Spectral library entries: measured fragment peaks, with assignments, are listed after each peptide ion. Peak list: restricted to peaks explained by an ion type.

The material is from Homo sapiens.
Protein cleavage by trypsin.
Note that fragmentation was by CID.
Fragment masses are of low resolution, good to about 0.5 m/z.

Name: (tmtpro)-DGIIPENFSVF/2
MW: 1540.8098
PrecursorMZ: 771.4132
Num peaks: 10
590.5 7 b3
703.6 100 b4
704.6 6 b4 13C
839.6 70 y7
840.5 10 y7 13C
929.7 5 b6
952.6 6 y8
1043.8 5 b7
1190.9 7 b8
1277.8 4 b9
Confidence: 0.99

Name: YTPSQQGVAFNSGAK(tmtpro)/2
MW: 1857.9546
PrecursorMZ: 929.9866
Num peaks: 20
451.5 7 y1
579.5 5 y3
666.6 7 y4
705.8 3 b6
780.6 13 y5
781.6 1 y5 13C
789.1 4 y13-H2O++
798.2 100 y13++
843.6 5 b8-H2O
861.6 5 b8
914.6 2 b9-H2O
921.2 5 parent-H2O++
998.8 23 y7
999.8 2 y7 13C
1097.9 3 y8
1154.9 11 y9
1155.8 1 y9 13C
1193.8 1 b11
1283.0 4 y10
1408.9 3 b14
Confidence: 0.99

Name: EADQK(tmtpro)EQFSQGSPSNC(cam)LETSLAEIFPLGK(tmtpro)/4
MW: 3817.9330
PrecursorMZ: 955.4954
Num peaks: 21
359.8 13 y4++
433.4 10 y5++ or y1-H2O
451.4 12 y1
508.4 17 y2
621.5 5 y3
640.9 6 b8++
718.5 100 y4
719.6 21 y4 13C
748.6 8 b10++
820.7 38 b12++
865.6 37 y5
866.6 12 y5 13C
978.7 5 y6
1049.7 5 b16++
1170.9 12 b18++
1312.3 9 b21-H2O++
1321.5 7 b21++
1421.5 21 b23++
1478.0 25 b24++
1542.4 5 b25-H2O++
1551.5 30 b25++
Confidence: 0.99